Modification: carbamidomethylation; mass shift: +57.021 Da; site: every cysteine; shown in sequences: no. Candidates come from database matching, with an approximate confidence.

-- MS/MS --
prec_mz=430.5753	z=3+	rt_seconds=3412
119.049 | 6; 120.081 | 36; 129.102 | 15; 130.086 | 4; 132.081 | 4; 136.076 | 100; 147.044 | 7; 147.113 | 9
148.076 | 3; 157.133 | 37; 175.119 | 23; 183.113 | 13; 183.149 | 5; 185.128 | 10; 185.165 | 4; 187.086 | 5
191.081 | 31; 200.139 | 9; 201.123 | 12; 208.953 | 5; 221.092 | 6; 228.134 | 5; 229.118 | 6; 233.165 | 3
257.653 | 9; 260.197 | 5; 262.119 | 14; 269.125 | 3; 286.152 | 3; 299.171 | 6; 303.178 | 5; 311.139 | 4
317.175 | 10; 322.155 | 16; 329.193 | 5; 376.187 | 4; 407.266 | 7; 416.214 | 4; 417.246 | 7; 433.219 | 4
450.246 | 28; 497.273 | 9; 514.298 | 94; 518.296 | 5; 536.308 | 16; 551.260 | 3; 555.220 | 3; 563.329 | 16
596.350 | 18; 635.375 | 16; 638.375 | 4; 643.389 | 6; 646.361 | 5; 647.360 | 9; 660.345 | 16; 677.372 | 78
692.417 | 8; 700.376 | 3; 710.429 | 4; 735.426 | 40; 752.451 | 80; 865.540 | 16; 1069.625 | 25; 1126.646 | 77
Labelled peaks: 175.119 -> y1 +R, 329.193 -> y3 +PG, 752.451 -> y7, 865.540 -> y8 +I, 1069.625 -> y10 +GF, 1126.646 -> y11 +G, 221.092 -> b2 +YG, 638.375 -> y6-NH3, 735.426 -> y7-NH3, 262.119 -> internal-GGF, 120.081 -> imm. F, 136.076 -> imm. Y
Call: YGGFIPGLRPGR
Confidence in the match: 0.98
Mods: none; Chemical formula: C60H92N18O14; Theoretical neutral mass: 1288.7040 Da; Intensity explained: 41%; Bond coverage: 6 of 11; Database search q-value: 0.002

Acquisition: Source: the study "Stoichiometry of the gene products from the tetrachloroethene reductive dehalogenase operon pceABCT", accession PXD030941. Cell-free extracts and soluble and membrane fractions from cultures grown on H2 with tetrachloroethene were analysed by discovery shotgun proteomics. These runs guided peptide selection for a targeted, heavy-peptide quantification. Proteins were subjected to digestion with trypsin. These spectra were measured on Orbitrap Exploris 480.